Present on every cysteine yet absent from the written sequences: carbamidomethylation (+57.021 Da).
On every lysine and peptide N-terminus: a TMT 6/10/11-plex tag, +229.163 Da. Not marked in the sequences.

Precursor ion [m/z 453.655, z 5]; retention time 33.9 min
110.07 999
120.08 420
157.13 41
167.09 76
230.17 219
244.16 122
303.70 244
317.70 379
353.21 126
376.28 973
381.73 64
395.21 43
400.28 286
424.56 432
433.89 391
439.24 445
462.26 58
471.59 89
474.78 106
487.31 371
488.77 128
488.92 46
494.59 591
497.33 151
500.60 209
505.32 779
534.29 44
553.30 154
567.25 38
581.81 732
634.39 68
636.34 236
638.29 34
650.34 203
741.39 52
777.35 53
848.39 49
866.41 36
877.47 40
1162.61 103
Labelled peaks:
110.07,imm H
120.08,imm F
230.17,cleaved tag
244.16,y2-18^2+
317.70,b4^2+
353.21,b5^2+
376.28,y1
381.73,b6^2+
395.21,internal GHLS
400.28,b2
433.89,b11^3+
439.24,b7^2+
471.59,b12^3+
487.31,y2-18
488.77,b8^2+
497.33,b3
500.60,b13^3+
505.32,y2
553.30,b9^2+
581.81,b10^2+
634.39,b4
650.34,b11^2+
741.39,b13-18^2+
877.47,b7
1162.61,b10
Ranked matches:
1. LGPHAGDVEGHLSFLEK | confident
Chemical formula: C97[13C]8H164N24[15N]2O29
Cleavages seen: 14 of 16
From protein: Apolipoprotein A-IV (APOA4, P06727)
Residues: 329-345
Species: Homo sapiens
Observed mass: 2263.239 Da
Residues the ladder does not order: L1-G2, F14-L15

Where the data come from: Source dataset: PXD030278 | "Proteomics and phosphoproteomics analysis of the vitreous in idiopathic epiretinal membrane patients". organism=Homo sapiens. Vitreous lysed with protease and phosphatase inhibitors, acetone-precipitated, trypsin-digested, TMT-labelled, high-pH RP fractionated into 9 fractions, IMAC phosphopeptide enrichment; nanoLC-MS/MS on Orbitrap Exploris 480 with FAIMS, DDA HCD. Digestion of the proteins employed trypsin. Mass spectrometer Orbitrap Exploris 480, fragmentation HCD.